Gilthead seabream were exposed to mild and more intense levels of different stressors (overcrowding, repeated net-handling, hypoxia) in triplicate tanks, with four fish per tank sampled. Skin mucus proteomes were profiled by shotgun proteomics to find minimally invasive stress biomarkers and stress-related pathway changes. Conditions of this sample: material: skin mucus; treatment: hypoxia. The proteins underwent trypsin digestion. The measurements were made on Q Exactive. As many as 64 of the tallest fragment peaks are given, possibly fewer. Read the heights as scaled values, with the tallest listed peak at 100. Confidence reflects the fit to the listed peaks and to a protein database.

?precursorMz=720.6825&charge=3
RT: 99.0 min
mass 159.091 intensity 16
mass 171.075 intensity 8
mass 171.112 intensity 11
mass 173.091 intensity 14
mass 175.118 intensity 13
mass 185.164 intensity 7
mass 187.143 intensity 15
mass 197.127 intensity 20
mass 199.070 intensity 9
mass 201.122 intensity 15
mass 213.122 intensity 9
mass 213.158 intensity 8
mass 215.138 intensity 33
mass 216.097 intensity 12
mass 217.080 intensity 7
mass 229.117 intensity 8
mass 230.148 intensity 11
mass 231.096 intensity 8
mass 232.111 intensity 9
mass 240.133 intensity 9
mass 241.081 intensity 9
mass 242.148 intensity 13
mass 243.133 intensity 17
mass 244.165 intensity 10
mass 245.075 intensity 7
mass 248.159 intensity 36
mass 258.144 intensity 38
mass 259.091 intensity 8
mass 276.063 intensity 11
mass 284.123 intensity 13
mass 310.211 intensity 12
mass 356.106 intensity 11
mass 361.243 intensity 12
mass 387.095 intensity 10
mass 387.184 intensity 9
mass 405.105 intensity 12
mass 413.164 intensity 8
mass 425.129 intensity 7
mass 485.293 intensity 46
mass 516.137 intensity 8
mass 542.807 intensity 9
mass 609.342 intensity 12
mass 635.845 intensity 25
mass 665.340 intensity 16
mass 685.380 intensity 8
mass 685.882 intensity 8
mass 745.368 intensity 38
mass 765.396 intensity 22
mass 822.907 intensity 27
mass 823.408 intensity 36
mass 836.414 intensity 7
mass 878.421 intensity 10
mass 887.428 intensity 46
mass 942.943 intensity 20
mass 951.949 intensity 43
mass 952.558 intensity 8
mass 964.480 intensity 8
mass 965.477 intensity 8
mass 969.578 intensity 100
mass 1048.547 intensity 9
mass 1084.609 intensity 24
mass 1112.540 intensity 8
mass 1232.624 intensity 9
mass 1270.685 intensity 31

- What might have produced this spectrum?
  SGLEEDC(cam)VWDPNRIQITK
Match confidence: secure

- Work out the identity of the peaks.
  159.091: imm(W)
171.112: int. GL
187.143: int. IT-CO
197.127: int. IT-H2O
215.138: int. IT
217.080: int. ED-CO
230.148: a3
231.096: int. EE-CO
240.133: b3-H2O
241.081: int. EE-H2O
242.148: int. IQ
243.133: int. LE
245.075: int. ED
248.159: y2
258.144: b3
259.091: int. EE
276.063: int. DC(cam)
361.243: y3
387.095: int. EDC(cam)-H2O
387.184: b4
405.105: int. EDC(cam)
485.293: y8(2+)
542.807: y9(2+)
609.342: int. PNRIQ
635.845: y10(2+)
685.380: y11(2+)
685.882: y11(2+) M+1
765.396: y12(2+)
822.907: y13(2+)
823.408: y13(2+) M+1
878.421: y14-H2O(2+)
887.428: y14(2+)
942.943: y15-H2O(2+)
951.949: y15(2+)
952.558: y8-NH3
969.578: y8
1084.609: y9
1270.685: y10

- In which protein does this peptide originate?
  PARP catalytic domain-containing protein (A0A671XFE8), residues 132 to 149 (other genes whose proteins hold it: 1).

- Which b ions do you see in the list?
  b3 and b4.